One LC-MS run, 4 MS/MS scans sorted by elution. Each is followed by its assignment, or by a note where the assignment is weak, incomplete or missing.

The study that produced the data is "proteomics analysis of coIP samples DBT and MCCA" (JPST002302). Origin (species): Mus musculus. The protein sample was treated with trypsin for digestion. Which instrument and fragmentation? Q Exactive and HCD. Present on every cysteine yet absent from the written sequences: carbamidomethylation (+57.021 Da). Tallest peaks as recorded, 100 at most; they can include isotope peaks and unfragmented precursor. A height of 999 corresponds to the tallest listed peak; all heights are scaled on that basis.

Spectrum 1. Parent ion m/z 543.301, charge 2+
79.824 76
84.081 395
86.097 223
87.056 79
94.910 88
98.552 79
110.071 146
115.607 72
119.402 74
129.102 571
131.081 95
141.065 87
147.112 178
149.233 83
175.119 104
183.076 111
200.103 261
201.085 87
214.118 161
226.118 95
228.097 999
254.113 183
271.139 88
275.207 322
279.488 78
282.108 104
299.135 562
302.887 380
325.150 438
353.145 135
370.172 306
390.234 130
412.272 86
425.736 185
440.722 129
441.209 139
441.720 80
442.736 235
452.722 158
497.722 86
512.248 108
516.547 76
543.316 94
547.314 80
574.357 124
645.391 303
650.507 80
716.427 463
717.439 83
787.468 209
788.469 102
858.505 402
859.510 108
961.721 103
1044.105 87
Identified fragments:
Imm-K-NH3	84.081
Imm-L/I	86.097
Imm-N	87.056
y1-H2O	129.102
y1	147.112
a2	200.103
AAA internal	214.118
b2	228.097
a3	271.139
y2	275.207
b3-NH3	282.108
b3	299.135
b4-NH3	353.145
b4	370.172
y3	390.234
b5	441.209
b6	512.248
y5	574.357
y6	645.391
y7	716.427
y8	787.468
y8 13C	788.469
y9	858.505
y9 13C	859.510
Peptide: [+26.0157]-SNAAAAALDKK [80%]

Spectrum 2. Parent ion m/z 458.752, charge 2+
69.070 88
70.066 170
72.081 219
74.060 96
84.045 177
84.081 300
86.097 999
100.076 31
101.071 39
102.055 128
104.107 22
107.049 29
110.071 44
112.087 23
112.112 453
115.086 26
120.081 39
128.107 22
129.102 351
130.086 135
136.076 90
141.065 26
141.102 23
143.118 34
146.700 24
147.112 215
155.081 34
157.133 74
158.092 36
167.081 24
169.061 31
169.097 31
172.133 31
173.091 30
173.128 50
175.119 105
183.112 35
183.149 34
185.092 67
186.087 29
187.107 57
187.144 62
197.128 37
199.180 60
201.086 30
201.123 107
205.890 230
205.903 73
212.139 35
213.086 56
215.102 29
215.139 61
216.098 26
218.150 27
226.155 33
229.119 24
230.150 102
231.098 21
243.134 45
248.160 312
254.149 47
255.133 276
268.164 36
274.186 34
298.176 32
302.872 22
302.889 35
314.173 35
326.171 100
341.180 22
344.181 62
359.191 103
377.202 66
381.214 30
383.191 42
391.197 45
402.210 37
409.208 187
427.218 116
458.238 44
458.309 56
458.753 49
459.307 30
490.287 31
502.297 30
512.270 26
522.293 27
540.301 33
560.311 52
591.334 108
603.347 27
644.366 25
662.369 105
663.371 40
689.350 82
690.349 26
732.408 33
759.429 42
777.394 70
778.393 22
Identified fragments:
Imm-V	72.081
Imm-T	74.060
Imm-E-H2O	84.045
Imm-K-NH3	84.081
Imm-L/I	86.097
Imm-E	102.055
y1-H2O	129.102
y1-NH3	130.086
y1	147.112
y2-H2O	230.150
y2	248.160
b2	255.133
AIE internal	314.173
IET-H2O internal	326.171
IET internal	344.181
y3-H2O	359.191
y3	377.202
b4-H2O	409.208
b4	427.218
precursor²⁺	458.753
y4	490.287
b5-H2O	522.293
b5	540.301
y6-H2O	644.366
y6	662.369
y6 13C	663.371
Peptide: [+26.0157]-EVTAIETK [70%]; alternatively [+26.0157]-EVATIETK [15%]

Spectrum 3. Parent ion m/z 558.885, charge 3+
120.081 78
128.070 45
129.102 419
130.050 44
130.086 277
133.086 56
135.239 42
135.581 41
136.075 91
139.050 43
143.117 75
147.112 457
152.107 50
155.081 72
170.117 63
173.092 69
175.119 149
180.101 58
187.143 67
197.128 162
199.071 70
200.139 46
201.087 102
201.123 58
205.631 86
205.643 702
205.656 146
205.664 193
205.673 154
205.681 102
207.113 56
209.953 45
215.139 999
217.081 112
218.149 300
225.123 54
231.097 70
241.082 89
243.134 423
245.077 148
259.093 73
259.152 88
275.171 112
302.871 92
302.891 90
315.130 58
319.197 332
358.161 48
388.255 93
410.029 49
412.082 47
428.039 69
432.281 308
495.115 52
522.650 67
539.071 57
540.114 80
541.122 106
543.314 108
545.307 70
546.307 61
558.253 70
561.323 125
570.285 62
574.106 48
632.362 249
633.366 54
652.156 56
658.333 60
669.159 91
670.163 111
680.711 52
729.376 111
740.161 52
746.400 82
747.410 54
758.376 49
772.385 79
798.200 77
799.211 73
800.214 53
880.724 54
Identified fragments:
y1-H2O	129.102
y1-NH3	130.086
y1	147.112
TA-H2O internal	155.081
TA internal	173.092
y2-H2O	200.139
AE internal	201.087
y2-NH3	201.123
a2	215.139
ED-CO internal	217.081
y2	218.149
b2-H2O	225.123
EE-CO internal	231.097
EE-H2O internal	241.082
b2	243.134
ED internal	245.077
EE internal	259.093
NAE internal	315.130
y3	319.197
b3	358.161
y4	432.281
b4	540.114
y5-H2O	543.314
y5	561.323
y6	632.362
y6 13C	633.366
b5	669.159
y7-NH3	729.376
y7	746.400
y7 13C	747.410
b6	798.200
Peptide: LEDEEEMNAELTAK, carrying an iron(III) ion in place of three protons (+52.911 Da) at an undetermined site [90%]

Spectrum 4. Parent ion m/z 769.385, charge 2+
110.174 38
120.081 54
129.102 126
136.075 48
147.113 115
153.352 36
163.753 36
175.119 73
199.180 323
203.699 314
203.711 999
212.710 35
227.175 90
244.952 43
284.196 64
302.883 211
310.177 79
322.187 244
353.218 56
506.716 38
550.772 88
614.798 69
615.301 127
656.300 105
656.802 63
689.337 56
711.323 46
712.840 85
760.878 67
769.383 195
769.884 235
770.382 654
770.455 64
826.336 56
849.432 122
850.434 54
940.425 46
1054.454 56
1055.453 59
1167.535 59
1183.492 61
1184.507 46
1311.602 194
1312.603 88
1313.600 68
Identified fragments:
y1-H2O	129.102
Imm-Y	136.075
y1	147.113
a2	199.180
b2	227.175
b3	284.196
y2	310.177
b4-H2O	353.218
b10²⁺	550.772
b11²⁺	614.798
y11²⁺	656.300
y11²⁺ 13C	656.802
y5	689.337
y12²⁺	712.840
precursor-NH3²⁺	760.878
precursor²⁺	769.383
precursor²⁺ 13C	769.884
y6	826.336
b8	849.432
b8 13C	850.434
y8	1054.454
y8 13C	1055.453
y9	1167.535
y11	1311.602
y11 13C	1312.603
y11 13C2	1313.600
Peptide: LLGSLDIDHNQYK and a sodium ion in place of a proton (+21.982 Da), position not fixed by the fragments [90%]